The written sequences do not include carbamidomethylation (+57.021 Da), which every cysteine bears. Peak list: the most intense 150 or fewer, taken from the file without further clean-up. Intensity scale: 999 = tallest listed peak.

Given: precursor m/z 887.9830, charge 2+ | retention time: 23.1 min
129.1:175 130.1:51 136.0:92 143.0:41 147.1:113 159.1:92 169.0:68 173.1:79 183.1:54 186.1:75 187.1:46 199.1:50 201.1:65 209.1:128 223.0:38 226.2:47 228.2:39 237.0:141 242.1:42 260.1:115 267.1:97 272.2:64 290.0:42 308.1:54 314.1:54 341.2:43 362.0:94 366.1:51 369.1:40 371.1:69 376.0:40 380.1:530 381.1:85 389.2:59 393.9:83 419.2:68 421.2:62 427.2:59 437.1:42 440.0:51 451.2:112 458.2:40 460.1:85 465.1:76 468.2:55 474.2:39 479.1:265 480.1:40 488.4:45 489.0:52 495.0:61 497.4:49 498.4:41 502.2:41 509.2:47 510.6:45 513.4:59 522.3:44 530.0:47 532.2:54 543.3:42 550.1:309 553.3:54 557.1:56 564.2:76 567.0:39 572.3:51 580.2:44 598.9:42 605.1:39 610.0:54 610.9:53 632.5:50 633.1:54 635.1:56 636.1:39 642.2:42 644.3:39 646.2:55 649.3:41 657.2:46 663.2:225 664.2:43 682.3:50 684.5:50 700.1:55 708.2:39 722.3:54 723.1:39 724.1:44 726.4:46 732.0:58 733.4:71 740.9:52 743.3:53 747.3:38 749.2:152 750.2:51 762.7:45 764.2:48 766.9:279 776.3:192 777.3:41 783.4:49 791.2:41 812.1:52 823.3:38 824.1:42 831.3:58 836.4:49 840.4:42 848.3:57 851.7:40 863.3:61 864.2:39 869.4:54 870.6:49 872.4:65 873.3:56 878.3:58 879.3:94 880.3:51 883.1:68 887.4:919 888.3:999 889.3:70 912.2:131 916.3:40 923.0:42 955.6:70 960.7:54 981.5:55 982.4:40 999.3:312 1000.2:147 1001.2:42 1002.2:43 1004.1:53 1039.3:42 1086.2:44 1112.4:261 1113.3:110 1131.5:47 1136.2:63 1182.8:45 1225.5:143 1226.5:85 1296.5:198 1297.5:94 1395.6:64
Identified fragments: 260.1 y2 +LK, 389.2 y3 +E, 460.1 y4 +A, 749.2 y7 +STT, 912.2 y8 +Y, 999.3 y9 +S, 1112.4 y10 +L, 1225.5 y11 +L, 1296.5 y12 +A, 1395.6 y13 +V, 766.9 y14^2 +H, 831.3 y15^2 +E, 380.1 b3 +LEH, 479.1 b4 +V, 550.1 b5 +A, 663.2 b6 +L, 776.3 b7 +L, 863.3 b8 +S, 242.1 y2-18, 371.1 y3-18, 644.3 y6-18, 362.0 b3-18, 532.2 b5-18, 136.0 imm. Y, 381.1 b3 13C, 480.1 b4 13C, 664.2 b6 13C, 750.2 y7 13C, 777.3 b7 13C, 864.2 b8 13C, 1000.2 y9 13C, 1226.5 y11 13C
Leading candidate: LEHVALLSYSTTAELK [99%]
Monoisotopic mass: 1773.9513 Da; Precursor error: +0.1 ppm; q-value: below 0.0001; Protein: Integrator complex subunit 14 (IntS14, Q9VPY0); Stretches of unproven order: S10-T12, L15-K16

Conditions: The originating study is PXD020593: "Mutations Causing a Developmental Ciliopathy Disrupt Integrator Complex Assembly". Species in the dataset: Drosophila melanogaster and Homo sapiens. The study identifies INTS13 germline variants in families with an oral-facial-digital ciliopathy and tests how they affect Integrator complex assembly. These runs are affinity pull-downs from nuclear extracts of S2 cells expressing tagged wild-type INTS13, the two patient-derived INTS13 variants, or INTS15, compared with control pull-downs, to identify co-purifying Integrator subunits. Protease: trypsin. Instrument: Orbitrap Fusion. Fragment m/z values are accurate only to about 0.5.